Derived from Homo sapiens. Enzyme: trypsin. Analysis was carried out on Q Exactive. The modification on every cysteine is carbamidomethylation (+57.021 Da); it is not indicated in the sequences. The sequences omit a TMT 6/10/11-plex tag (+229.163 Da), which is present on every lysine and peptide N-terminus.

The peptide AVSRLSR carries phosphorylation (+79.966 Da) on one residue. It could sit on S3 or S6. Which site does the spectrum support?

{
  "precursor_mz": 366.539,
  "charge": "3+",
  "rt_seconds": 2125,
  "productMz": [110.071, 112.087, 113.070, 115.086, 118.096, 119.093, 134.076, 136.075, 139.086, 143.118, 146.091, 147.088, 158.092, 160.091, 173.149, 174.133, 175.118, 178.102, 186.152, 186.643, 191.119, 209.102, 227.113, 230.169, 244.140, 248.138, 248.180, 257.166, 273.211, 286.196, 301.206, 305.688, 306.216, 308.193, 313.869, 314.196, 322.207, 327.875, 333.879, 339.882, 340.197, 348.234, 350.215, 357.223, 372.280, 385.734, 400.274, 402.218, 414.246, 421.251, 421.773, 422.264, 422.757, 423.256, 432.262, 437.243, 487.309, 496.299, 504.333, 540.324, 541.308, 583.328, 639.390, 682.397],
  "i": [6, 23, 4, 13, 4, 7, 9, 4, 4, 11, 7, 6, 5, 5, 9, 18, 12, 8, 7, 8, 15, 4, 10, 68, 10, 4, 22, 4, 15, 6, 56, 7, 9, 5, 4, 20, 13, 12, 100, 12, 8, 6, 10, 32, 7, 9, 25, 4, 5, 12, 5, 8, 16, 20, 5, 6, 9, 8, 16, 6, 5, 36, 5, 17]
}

S6 accounts for b4^2 at 322.207 and b3 at 487.309, which S3 cannot do. Modified at S6: AVSRLS[Phospho]R.

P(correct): 99%
What each peak is:
- 112.09: immonium R-17
- 158.09: y1-17
- 175.12: y1
- 230.17: tag ion
- 244.14: y2-98
- 257.17: y4-98^2
- 273.21: a1
- 301.21: b1
- 322.21: b4^2
- 333.88: prec-98^3
- 350.22: y6-98^2
- 357.22: y3-98
- 372.28: a2
- 400.27: b2
- 487.31: b3